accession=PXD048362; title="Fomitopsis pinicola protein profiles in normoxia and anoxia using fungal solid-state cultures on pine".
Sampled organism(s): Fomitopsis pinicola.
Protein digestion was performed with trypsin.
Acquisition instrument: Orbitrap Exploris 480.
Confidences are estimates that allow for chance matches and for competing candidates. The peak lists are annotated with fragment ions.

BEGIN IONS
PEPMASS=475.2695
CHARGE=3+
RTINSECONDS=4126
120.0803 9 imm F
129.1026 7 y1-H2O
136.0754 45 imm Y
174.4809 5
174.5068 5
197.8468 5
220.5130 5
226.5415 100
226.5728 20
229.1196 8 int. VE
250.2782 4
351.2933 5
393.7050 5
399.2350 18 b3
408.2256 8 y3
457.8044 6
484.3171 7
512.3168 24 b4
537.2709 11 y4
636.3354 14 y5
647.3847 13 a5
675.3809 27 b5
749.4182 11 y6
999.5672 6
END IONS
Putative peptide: RLELYLVENFK
Assignment confidence: 99%
Other possibilities: none close
Chemical formula: C67H106N16O18 | Share of listed intensity explained: 53% | Bond coverage: 6 of 10 | Precursor neutral mass: 1422.787 Da | Order taken from the database: R1-E3, N9-K11